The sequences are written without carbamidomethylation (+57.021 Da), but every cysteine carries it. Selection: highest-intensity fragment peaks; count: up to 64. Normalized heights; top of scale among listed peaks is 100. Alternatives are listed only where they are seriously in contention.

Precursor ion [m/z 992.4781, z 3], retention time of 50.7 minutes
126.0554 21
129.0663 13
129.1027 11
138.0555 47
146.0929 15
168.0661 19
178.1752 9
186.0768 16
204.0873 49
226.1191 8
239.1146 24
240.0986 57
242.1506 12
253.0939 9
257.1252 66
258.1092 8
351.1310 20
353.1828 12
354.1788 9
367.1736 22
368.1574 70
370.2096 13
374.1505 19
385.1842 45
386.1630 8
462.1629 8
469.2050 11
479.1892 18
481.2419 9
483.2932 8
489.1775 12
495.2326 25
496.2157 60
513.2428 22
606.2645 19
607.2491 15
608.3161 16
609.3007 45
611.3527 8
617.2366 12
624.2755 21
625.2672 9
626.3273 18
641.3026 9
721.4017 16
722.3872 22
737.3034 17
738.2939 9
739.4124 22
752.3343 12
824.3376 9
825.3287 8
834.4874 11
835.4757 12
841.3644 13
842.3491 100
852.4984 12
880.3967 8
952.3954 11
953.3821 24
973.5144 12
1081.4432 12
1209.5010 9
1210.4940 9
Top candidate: QQQQLLIQQQQQQ(+0.98)QQQQPQQN(+0.98)HMS
P(correct): 0.10
Other contenders: QQQQLLIQQQQQQQQ(+0.98)QQPQQN(+0.98)HMS, 0.10; QQQQLLIQQQQQ(+0.98)QQQQQPQQN(+0.98)HMS, 0.10; QQQQLLIQQQQQQQ(+0.98)QQQPQQN(+0.98)HMS, 0.10
Neutral mass: 2974.412 Da
Assignments, assuming the first: internal QP 226.1191 | b(2)-H2O 239.1146 | b(2)-NH3 240.0986 | internal QL 242.1506 | internal N(+0.98)H 253.0939 | b(2) 257.1252 | internal QQ(+0.98) 258.1092 | internal QQP 354.1788 | b(3)-H2O 367.1736 | b(3)-NH3 368.1574 | internal QQL 370.2096 | y(3) 374.1505 | b(3) 385.1842 | internal PQQN(+0.98) 469.2050 | internal QQLL 483.2932 | y(4) 489.1775 | b(4)-H2O 495.2326 | b(4)-NH3 496.2157 | b(4) 513.2428 | internal PQQN(+0.98)H 606.2645 | b(5)-H2O 608.3161 | b(5)-NH3 609.3007 | y(5) 617.2366 | b(5) 626.3273 | b(6)-H2O 721.4017 | b(6)-NH3 722.3872 | internal PQQN(+0.98)HM 737.3034 | b(6) 739.4124 | y(7)-H2O 824.3376 | y(7)-NH3 825.3287 | b(7)-H2O 834.4874 | b(7)-NH3 835.4757 | y(7) 842.3491 | b(7) 852.4984 | y(8)-H2O 952.3954 | y(8)-NH3 953.3821 | y(9)-NH3 1081.4432 | y(10)-NH3 1209.5010 | y(10)-NH3 13C 1210.4940

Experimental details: Sample details: organism: Mus musculus; material: brain; treatment: untreated; extract: MAX glycopeptide enrichment. The protein sample was treated with trypsin for digestion. Fragmentation was carried out by HCD, with Orbitrap Fusion Lumos as the instrument.